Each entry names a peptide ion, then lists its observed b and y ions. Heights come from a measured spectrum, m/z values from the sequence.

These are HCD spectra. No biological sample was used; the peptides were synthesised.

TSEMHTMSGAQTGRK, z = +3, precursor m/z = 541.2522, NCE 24
189.0870 35 b2
231.1452 4 y4^2
295.1745 8 y5^2
318.1296 18 b3
330.6930 4 y6^2
359.2037 10 y7^2
360.2354 16 y3
402.7198 10 y8^2
449.1701 4 b4
461.2831 37 y4
468.2400 4 y9^2
481.6890 2 b9^2
517.2075 8 b10^2
518.7639 33 y10^2
581.2368 4 b11^2
586.2289 12 b5
587.2933 59 y11^2
589.3416 25 y5
652.8135 49 y12^2
687.2767 4 b6
717.3348 100 y13^2
738.3219 4 b14^2
760.8508 37 y14^2
804.4323 10 y8
962.3706 8 b9
1033.4077 14 b10

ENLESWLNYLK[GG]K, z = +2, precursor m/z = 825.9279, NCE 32
147.1128 18 y1
244.0928 77 b2
357.1768 24 b3
389.2507 70 y2
486.2195 7 b4
502.3347 36 y3
573.2515 6 b5
665.3981 32 y4
779.4410 66 y5
892.5251 67 y6
1078.6044 54 y7
1165.6365 100 y8
1294.6790 45 y9

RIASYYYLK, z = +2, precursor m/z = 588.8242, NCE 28
147.1128 82 y1
260.1969 57 y2
341.2296 2 b3
377.6978 9 b6^2
423.2602 17 y3
428.2616 3 b4
459.2294 8 b7^2
515.7715 2 b8^2
586.3235 5 y4
591.3250 36 b5
754.3882 92 b6
907.4560 3 y7
917.4516 100 b7
1020.5400 4 y8
1030.5356 54 b8

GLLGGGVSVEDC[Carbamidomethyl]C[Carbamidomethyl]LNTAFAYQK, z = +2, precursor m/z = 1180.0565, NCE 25
147.1128 11 y1
171.1128 5 b2
275.1714 42 y2
284.1969 11 b3
341.2183 5 b4
398.2398 5 b5
438.2347 84 y3
455.2613 26 b6
509.2718 100 y4
554.3297 74 b7
641.3617 26 b8
656.3402 84 y5
727.3774 47 y6
740.4301 26 b9
828.4250 37 y7
869.4727 21 b10
942.4680 47 y8
981.4402 11 y17^2
984.4996 21 b11
1009.9509 16 y18^2
1038.4617 47 y19^2
1055.5520 21 y9
1095.0037 42 y20^2
1144.5303 11 b12
1215.5826 21 y10
1375.6133 32 y11
1417.6450 11 b14
1490.6403 53 y12
1531.6880 11 b15
1619.6829 84 y13
1632.7356 5 b16
1703.7727 5 b17
1718.7512 26 y14
1805.7833 79 y15
1850.8412 5 b18
1904.8517 11 y16
1921.8783 5 b19

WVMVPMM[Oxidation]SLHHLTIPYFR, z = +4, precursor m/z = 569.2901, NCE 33
175.1190 11 y1
286.1550 26 b2
291.6554 32 y4^2
322.1874 9 y2
417.1955 15 b3
485.2507 18 y3
516.2639 7 b4
582.3035 100 y4
586.9655 23 y14^3
592.3222 7 y9^2
613.3167 2 b5
692.3802 7 y11^2
695.3875 9 y5
765.8979 10 y12^2
796.4352 23 y6
831.4182 7 y13^2
879.9446 22 y14^2
909.5193 15 y7
929.4788 2 y15^2
1046.5781 13 y8
1183.6371 4 y9

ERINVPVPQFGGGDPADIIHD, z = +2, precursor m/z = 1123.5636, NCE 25
271.1037 85 y2
384.1878 29 y3
497.2718 27 y4
612.3464 21 b5
780.3887 100 y7
808.4676 61 b7
875.4314 9 b17^2
931.9734 21 b18^2
988.5154 16 b19^2
1033.5789 7 b9
1057.0449 74 b20^2
1059.0424 17 y20^2
1180.6473 8 b10
1213.5483 9 y12
1438.6598 29 y14
1466.7386 77 b14
1634.7809 14 y16
1749.8555 10 b17
1976.0236 12 b19

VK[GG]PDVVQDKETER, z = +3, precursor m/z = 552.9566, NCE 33
175.1190 7 y1
331.6770 2 y5^2
342.2136 7 b2
405.2092 3 y3
453.2198 2 y7^2
502.7540 5 y8^2
534.2518 8 y4
552.2882 17 y9^2
554.2933 2 b4
609.8017 7 y10^2
653.3617 5 b5
658.3281 100 y11^2
662.3468 11 y5
752.4301 1 b6
777.3737 15 y6
779.3970 6 y12^2
905.4323 19 y7
1004.5007 12 y8
1103.5691 3 y9
1218.5961 2 y10